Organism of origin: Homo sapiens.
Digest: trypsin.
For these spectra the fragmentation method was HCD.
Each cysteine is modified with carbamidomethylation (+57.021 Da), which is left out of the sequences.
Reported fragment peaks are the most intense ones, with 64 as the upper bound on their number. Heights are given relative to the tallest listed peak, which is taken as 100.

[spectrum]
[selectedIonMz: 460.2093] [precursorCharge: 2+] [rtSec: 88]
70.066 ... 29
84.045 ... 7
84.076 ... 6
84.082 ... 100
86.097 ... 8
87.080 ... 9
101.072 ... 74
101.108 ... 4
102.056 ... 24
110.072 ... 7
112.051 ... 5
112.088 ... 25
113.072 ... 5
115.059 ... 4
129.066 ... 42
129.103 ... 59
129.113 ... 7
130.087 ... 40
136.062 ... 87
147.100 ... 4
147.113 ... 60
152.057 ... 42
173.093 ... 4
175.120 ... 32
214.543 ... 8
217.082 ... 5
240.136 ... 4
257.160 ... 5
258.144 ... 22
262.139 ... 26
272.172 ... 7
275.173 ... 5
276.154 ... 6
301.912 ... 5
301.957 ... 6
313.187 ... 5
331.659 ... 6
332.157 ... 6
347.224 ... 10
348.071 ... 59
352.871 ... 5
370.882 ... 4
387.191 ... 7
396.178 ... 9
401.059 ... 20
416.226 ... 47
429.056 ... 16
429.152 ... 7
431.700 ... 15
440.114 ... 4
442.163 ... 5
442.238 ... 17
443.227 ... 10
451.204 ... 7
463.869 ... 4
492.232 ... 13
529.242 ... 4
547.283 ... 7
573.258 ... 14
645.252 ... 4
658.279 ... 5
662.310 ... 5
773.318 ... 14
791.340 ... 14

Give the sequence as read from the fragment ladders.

At charge 2+, a precursor m/z of 460.2093 gives a neutral mass of 918.404 Da.

Beginning at water plus a proton (19.018), read the y ions from the C-terminus:
y1 147.113: +128.095 = K
y2 262.139: +115.026 = D
y4 547.283: +285.144 = a gap, perhaps E + R, or V + W
y5 662.310: +115.027 = D
y6 791.340: +129.030 = E
Remaining mass between the last y ion and MH+: 128.07 = a gap, perhaps Q, or A + G

b series (read from the N-terminus; start 1.007, a proton):
b(n) 129.066: +128.059 = a gap, perhaps Q, or A + G
b(n) 529.242: +400.176 = an unresolved gap
b(n) 658.279: +129.037 = E
b(n) 773.318: +115.039 = D
From the final b ion to the whole peptide (MH+ minus water): 128.08 = K

From b 529.242, y 547.283 and the neutral mass: 156.11 = R

That gives [128.059]EDREDK; these steps do not settle the rest.

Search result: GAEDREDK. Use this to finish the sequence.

Gap 128.059 -> GA (128.059)
Whole peptide: calculated 918.404 Da, measured 918.404.

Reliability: 0.99
What each peak is:
imm E-H2O	84.05
imm K-NH3	84.08
a2	101.07
imm K	101.11
imm E	102.06
imm R-NH3	112.09
b2	129.07
y1-H2O	129.10
imm R	129.11
y1-NH3	130.09
y1	147.11
y2	262.14
y5^2+	331.66
y6^2+	396.18
y7^2+	431.70
parent-H2O^2+	451.20
b5	529.24
y4	547.28
b6	658.28
y5	662.31
b7	773.32
y6	791.34